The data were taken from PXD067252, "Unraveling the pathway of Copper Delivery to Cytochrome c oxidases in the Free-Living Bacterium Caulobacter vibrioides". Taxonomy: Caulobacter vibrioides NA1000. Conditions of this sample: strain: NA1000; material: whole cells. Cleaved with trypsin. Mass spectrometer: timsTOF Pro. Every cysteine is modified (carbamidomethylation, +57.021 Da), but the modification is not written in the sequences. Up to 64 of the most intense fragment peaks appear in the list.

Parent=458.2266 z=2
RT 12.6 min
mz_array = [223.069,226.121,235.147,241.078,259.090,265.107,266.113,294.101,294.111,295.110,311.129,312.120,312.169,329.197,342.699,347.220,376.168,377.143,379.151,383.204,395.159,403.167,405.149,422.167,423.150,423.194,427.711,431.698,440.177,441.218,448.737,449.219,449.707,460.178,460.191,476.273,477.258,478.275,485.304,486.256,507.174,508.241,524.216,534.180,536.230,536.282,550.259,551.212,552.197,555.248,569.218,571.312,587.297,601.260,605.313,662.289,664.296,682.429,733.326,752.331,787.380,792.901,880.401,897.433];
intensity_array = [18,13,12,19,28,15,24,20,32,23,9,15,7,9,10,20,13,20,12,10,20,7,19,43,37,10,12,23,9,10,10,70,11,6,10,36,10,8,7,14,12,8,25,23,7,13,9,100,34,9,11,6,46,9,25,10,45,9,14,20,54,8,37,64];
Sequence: [Gln->pyro-Glu]-QQAEEISK
Reliability: 90%
Mods: cyclisation to pyroglutamate on the N-terminus
Formula: C38H62N10O16
Monoisotopic mass: 914.4345 Da
Precursor error: +4.5 ppm
Matched intensity: 47%
Taxon: Caulobacter vibrioides
Fragment ions:
- b2-NH3, 223.069
- internal EE, 259.090
- b3-NH3, 294.111
- b3, 311.129
- b4-H2O, 422.167
- b4-NH3, 423.150
- b4, 440.177
- parent-H2O^2, 449.219
- parent-NH3^2, 449.707
- y4, 476.273
- b5-H2O, 551.212
- b5-NH3, 552.197
- b5, 569.218
- y5-H2O, 587.297
- y5, 605.313
- b6-H2O, 664.296
- y7-NH3, 787.380